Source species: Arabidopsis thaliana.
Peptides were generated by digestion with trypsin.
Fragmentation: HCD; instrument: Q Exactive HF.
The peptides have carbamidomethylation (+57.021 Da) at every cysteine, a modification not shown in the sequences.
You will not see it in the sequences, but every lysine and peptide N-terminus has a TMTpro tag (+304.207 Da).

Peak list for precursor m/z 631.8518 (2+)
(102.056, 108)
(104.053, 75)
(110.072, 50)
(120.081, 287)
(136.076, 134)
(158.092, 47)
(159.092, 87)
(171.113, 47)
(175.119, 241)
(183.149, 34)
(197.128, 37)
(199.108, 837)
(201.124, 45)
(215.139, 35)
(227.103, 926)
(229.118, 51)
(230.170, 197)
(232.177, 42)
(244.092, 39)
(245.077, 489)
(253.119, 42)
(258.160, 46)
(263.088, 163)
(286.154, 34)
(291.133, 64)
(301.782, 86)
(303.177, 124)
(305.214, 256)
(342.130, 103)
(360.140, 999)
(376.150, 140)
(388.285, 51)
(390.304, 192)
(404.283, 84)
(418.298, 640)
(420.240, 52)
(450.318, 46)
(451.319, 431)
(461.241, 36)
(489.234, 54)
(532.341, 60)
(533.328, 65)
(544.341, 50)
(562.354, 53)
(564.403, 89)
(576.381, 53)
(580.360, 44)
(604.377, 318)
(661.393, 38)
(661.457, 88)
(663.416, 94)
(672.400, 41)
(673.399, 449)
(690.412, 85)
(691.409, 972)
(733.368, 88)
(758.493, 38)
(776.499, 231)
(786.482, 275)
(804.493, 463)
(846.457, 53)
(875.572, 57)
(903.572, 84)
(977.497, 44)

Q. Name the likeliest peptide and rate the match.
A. LWSLVPED, probability 99%

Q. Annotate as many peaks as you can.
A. 102.056 (imm. E), 159.092 (imm. W), 197.128 (VP internal), 199.108 (PE-CO internal), 201.124 (SL internal), 227.103 (PE internal), 245.077 (y2-H2O), 263.088 (y2), 305.214 (tag ion), 342.130 (y3-H2O), 360.140 (y3), 390.304 (a1), 418.298 (b1), 576.381 (a2), 604.377 (b2), 663.416 (a3), 673.399 (b3-H2O), 691.409 (b3), 776.499 (a4), 786.482 (b4-H2O), 804.493 (b4)